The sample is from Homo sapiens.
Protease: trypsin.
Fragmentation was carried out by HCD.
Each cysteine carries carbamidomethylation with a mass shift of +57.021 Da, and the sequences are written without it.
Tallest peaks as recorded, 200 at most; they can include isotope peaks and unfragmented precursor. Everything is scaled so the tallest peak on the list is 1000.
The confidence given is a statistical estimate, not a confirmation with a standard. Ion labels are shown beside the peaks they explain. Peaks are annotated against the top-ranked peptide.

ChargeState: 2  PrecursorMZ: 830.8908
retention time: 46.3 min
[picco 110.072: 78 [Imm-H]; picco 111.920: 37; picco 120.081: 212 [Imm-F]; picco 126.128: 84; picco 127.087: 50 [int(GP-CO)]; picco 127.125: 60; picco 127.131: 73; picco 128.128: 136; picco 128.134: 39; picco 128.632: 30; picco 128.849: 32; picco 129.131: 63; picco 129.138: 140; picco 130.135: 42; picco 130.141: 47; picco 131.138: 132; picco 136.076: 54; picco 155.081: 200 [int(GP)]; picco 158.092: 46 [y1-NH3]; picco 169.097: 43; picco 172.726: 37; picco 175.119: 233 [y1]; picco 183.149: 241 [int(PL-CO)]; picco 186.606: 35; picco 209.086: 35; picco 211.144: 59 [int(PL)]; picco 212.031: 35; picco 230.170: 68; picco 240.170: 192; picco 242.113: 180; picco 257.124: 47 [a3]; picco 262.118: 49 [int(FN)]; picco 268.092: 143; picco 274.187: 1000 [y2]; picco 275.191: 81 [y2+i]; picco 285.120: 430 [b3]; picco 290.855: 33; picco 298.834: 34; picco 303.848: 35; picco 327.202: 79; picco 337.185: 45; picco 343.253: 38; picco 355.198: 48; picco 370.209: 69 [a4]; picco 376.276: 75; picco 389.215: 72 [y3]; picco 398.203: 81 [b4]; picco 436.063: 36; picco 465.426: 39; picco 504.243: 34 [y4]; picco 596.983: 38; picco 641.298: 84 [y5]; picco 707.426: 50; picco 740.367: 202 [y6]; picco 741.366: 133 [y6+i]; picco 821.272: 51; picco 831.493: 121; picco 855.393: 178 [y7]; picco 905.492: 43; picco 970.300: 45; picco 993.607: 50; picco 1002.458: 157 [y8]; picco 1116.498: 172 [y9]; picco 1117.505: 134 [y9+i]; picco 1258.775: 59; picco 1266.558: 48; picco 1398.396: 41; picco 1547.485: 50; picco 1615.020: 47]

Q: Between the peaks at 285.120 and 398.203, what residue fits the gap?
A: The two peaks differ by 113.083; this matches leucine or isoleucine (L/I), residue mass 113.084.

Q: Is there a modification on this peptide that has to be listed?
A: Yes, it has carbamylation on the N-terminus.

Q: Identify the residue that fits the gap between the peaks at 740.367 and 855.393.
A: Subtraction gives 115.026, which matches the residue mass of aspartate (D) (115.027).

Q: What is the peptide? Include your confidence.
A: {"[Carbamyl]-SGPLFNFDVHDDVR": "99%"}

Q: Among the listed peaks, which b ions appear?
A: b3 and b4.

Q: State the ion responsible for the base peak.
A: m/z 274.187 is y2: the last 2 residues (VR), charge 1+.

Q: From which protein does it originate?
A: Protein FAM50A (FAM50A, Q14320), residues 276 to 289.